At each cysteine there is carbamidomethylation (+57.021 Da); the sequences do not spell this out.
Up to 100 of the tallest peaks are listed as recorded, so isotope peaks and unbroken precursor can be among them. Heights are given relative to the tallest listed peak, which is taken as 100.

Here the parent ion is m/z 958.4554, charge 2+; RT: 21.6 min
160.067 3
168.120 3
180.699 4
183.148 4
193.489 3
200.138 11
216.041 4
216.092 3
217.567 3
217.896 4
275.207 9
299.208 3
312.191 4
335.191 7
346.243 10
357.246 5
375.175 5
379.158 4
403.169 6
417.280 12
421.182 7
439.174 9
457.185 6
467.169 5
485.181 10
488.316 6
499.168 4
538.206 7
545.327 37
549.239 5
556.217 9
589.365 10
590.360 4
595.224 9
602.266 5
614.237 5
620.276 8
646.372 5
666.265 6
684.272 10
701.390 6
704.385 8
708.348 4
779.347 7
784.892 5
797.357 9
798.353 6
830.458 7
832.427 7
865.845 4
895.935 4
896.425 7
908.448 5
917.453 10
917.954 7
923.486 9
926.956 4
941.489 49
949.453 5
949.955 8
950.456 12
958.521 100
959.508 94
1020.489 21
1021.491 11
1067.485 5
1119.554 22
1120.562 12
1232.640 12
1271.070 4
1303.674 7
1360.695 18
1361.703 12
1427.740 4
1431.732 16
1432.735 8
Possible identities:
1. [Acetyl]-TM[Oxidation]GHAGAIVGGSDDTAAAKK (confidence 85%)
2. something unlisted (confidence 15%)
Modifications: acetylation on the N-terminus and oxidation on M2 | Formula: C78H130N24O30S | Intensity explained: 43% | Cleavages seen: 13 of 19 | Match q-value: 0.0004 | Species: Flavobacterium johnsoniae
Marked peaks:
- y2, 275.207
- y3, 346.243
- y4, 417.280
- y5, 488.316
- y6, 589.365
- y7, 704.385
- y11, 1020.489
- y12, 1119.554
- y13, 1232.640
- y14, 1303.674
- y15, 1360.695
- y16, 1431.732
- y17++, 784.892
- b4, 485.181
- b5, 556.217
- b7, 684.272
- b8, 797.357
- b9, 896.425
- b4-CH4SO, 421.182
- b4-H2O, 467.169
- b5-H2O, 538.206
- b6-CH4SO, 549.239
- b6-H2O, 595.224
- b7-CH4SO, 620.276
- b7-H2O, 666.265
- b8-H2O, 779.347
- b9-CH4SO, 832.427
- a4, 457.185
- precursor-H2O++, 949.453
- precursor-NH3++, 949.955
- AK internal, 200.138
- precursor-NH3++ isotope, 950.456
- y11 isotope, 1021.491
- y12 isotope, 1120.562
- y15 isotope, 1361.703
- y16 isotope, 1432.735

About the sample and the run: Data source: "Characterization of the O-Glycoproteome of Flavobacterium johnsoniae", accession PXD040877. In terms of species, the sample is from Flavobacterium johnsoniae UW101. Experimental condition: strain: UW101; material: soluble fraction; extract: SDS-PAGE gel bands, trypsin digest. The enzyme used for digestion was trypsin. The measurements were made on Orbitrap Fusion Lumos.